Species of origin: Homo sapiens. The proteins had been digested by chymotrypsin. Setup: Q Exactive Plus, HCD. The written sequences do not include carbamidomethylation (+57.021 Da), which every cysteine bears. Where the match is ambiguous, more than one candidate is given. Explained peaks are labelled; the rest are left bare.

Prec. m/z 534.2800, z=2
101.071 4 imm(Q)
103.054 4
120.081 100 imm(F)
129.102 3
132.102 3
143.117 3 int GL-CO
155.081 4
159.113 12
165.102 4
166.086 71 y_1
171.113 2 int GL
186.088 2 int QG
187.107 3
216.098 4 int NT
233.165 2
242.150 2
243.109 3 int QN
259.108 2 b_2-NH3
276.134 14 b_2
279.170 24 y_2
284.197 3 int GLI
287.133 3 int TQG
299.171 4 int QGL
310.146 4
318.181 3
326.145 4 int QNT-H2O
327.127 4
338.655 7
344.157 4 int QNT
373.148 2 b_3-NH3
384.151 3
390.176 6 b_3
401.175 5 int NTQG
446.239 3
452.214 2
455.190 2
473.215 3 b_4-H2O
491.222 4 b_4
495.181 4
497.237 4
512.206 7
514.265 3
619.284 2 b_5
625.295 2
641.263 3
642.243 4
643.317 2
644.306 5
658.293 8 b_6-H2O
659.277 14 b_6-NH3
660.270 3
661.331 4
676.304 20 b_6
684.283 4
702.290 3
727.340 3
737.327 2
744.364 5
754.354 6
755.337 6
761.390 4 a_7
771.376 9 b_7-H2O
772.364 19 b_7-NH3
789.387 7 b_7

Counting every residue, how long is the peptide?
Peptide length = 9 residues.

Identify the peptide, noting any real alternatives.
FQNTQGLIF (firm)

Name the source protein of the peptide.
ADP-ribosylation factor 1 (ARF1, P84077), residues 82 to 90; it is shared, with other genes numbering 3.